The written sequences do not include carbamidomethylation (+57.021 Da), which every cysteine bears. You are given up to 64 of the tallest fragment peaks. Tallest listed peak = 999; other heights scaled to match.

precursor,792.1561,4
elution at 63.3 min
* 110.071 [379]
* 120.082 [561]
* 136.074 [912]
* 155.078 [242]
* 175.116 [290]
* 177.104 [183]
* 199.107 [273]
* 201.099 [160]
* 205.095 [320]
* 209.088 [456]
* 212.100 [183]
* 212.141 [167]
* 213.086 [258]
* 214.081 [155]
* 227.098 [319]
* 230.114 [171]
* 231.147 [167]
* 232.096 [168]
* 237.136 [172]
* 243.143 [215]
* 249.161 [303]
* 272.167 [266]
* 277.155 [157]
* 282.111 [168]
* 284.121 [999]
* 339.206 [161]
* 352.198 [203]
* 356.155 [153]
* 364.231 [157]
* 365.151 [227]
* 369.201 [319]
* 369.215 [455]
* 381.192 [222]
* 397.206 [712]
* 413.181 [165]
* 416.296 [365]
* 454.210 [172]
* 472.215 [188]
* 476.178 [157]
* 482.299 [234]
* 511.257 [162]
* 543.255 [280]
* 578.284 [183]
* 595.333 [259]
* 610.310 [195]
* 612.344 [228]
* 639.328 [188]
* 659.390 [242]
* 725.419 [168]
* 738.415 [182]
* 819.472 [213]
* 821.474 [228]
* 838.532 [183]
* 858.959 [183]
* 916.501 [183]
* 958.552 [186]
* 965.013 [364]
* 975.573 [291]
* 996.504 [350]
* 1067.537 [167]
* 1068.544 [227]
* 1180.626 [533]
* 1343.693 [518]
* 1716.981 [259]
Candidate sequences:
- GFGSSVPEGLIEPDSM(+15.99)ASAASALHLLSPRPR: uncertain, 50%
- GFGSSVPEGLIEPNSM(+15.99)ASAASALHLLSPRPR picked at isotope +1: outside chance, 10%
Different peptides fit this precursor.
Observed mass: 3164.595 Da
Fragment assignments, assuming the first: Imm-H (110.071), Imm-F (120.082), y1 (175.116), a2 (177.104), b2 (205.095), y2 (272.167), y5-NH3 (595.333), y5 (612.344), y12²⁺ (659.390), y6 (725.419), y14²⁺ (738.415), y7-NH3 (821.474), y7 (838.532), y8-NH3 (958.552), y8 (975.573)
Likely also present: YLGPAISSGAIYLASSYQDKLR/3 at m/z 791.75, with y3 (416.296), y8 (996.504), y9 (1067.537), y10 (1180.626)

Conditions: This sample is of Mus musculus origin. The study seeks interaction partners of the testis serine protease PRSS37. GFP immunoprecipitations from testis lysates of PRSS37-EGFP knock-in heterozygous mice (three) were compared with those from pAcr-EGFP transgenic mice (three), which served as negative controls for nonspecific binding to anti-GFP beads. The peptides come from proteins digested with trypsin. Mass spectrometer: TripleTOF 5600.